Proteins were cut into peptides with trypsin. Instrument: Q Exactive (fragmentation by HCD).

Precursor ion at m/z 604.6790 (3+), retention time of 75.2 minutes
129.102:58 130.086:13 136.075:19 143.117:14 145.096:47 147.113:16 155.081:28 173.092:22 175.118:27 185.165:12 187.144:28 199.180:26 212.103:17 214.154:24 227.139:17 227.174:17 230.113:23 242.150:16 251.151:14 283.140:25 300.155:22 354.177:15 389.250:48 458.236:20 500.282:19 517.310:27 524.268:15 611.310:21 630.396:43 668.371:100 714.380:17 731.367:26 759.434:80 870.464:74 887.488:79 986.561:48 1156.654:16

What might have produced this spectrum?
ATQLLEGLVQELQK[GG]K
Posterior probability: 99%

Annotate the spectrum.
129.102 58 y1-H2O
130.086 13 y1-NH3
136.075 19 none
143.117 14 none
145.096 47 a2
147.113 16 y1
155.081 28 b2-H2O
173.092 22 b2
175.118 27 none
185.165 12 none
187.144 28 none
199.180 26 LL-CO internal
212.103 17 TQ-H2O internal
214.154 24 QL-CO internal
227.139 17 none
227.174 17 LL internal
230.113 23 TQ internal
242.150 16 QL internal
251.151 14 none
283.140 25 b3-H2O
300.155 22 LEG internal
354.177 15 none
389.250 48 y2
458.236 20 none
500.282 19 y3-NH3
517.310 27 y3
524.268 15 none
611.310 21 none
630.396 43 y4
668.371 100 none
714.380 17 none
731.367 26 none
759.434 80 y5
870.464 74 y6-NH3
887.488 79 y6
986.561 48 y7
1156.654 16 y9

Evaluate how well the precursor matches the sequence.
That is an error of -0.1 ppm, since the calculated m/z is 604.6790.

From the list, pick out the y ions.
y1, y2, y3, y4, y5, y6, y7 and y9.

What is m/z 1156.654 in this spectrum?
m/z 1156.654 = y9; the last 9 residues (GLVQELQKK), charge 1+.